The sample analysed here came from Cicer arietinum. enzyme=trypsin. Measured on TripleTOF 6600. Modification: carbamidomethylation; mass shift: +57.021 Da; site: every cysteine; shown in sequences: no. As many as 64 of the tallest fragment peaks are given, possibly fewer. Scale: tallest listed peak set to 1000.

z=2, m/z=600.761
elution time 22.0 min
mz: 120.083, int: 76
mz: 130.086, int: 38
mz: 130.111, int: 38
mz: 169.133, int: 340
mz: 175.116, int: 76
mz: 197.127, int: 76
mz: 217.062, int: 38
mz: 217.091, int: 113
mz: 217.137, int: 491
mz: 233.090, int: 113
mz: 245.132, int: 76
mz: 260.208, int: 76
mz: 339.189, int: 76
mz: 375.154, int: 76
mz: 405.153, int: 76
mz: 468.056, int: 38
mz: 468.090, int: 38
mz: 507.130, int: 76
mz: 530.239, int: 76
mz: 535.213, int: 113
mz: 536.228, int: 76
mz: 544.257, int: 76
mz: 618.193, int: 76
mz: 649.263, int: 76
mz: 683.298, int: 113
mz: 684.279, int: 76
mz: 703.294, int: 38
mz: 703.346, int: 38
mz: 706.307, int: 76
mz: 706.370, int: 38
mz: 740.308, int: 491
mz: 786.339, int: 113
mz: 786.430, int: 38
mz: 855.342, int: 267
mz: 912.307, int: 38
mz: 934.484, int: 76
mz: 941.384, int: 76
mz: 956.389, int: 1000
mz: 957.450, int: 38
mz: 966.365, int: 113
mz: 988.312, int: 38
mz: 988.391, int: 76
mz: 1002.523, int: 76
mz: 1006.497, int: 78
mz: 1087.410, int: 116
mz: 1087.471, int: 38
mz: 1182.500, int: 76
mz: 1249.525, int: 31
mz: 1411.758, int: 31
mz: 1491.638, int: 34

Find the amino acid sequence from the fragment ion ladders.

Precursor: m/z 600.761; charge: 2+; neutral mass: 1199.507 Da.

We read the y series from the C-terminus, starting from water plus a proton (19.018):
y1 175.116: +156.098 = R
y? 536.228: +361.112 = residues left unassigned
y? 683.298: +147.070 = F
y? 740.308: +57.010 = G
y? 855.342: +115.034 = D
y? 956.389: +101.047 = T
y? 1087.410: +131.021 = M
Last y ion to MH+: 113.10 = L/I

Partial sequence: LMTDGF[361.112 Da]R. Any L could be I.

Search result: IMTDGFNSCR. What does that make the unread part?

361.112 Da is NSC[Carbamidomethyl], whose residues add up to 361.106.
The peptide's calculated mass is 1199.506 Da.

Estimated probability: 99%
Ions assigned: 120.08 is immonium F; 175.12 is y1; 217.14 is a2; 245.13 is b2; 405.15 is y3-NH3; 535.21 is y9-H2O(2+); 536.23 is y4; 683.30 is y5; 740.31 is y6; 855.34 is y7; 956.39 is y8; 1087.41 is y9